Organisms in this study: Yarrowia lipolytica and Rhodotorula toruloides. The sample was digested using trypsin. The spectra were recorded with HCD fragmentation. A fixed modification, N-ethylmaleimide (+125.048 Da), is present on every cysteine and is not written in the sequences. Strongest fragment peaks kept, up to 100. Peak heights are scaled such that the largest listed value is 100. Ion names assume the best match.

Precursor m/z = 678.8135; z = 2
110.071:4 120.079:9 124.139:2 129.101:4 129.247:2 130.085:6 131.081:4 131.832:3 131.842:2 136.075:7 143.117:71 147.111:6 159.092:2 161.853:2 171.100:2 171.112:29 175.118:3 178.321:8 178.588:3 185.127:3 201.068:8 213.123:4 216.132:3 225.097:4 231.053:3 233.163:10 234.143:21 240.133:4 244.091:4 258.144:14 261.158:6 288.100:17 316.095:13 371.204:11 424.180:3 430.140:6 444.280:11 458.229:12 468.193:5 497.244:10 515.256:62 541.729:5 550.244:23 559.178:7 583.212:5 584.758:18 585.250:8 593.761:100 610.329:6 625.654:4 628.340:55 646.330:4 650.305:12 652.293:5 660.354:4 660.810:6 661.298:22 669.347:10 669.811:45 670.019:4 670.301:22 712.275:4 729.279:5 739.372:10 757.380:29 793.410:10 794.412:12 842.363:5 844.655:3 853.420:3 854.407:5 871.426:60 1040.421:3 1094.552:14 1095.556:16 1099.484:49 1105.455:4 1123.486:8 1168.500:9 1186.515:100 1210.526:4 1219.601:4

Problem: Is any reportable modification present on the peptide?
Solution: No, there is none to report.

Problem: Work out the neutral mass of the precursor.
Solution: The calculation (m/z − 1.00728) × 2 returns 1355.612 Da.

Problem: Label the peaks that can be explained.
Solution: y1 at 147.111 | y2 at 234.143 | y3 at 371.204 | y4 at 458.229 | y5 at 515.256 | y6 at 628.340 | y7 at 757.380 | y8 at 871.426 | y9 at 1099.484 | y9^2 at 550.244 | y10 at 1186.515 | y10^2 at 593.761 | y11^2 at 650.305 | b2 at 171.112 | b3 at 258.144 | b6 at 729.279 | b7 at 842.363 | b10 at 1123.486 | b11 at 1210.526 | y1-H2O at 129.101 | y1-NH3 at 130.085 | y2-H2O at 216.132 | y5-H2O at 497.244 | y6-H2O at 610.329 | y7-H2O at 739.372 | y8-H2O at 853.420 | y8-NH3 at 854.407 | y9-NH3^2 at 541.729 | y10-H2O at 1168.500 | y10-H2O^2 at 584.758 | y10-NH3^2 at 585.250 | b3-H2O at 240.133 | b4-H2O at 468.193 | b5-NH3 at 583.212 | b6-NH3 at 712.275 | b10-H2O at 1105.455 | a2 at 143.117 | precursor-H2O^2 at 669.811 | precursor-NH3^2 at 670.301 | internal SH at 225.097 | internal NE at 244.091 | internal SC-CO at 288.100 | internal SC at 316.095 | internal SCN at 430.140 | internal SCNE at 559.178 | immonium H at 110.071

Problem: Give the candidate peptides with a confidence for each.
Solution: {"GLSCNELGSHSK": "high"}

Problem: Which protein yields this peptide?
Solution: AMMECR1 domain containing protein (Rt10032_c09g3828, A0A511KHF8, Rhodotorula toruloides), residues 323 to 334 (shared; other genes: 3).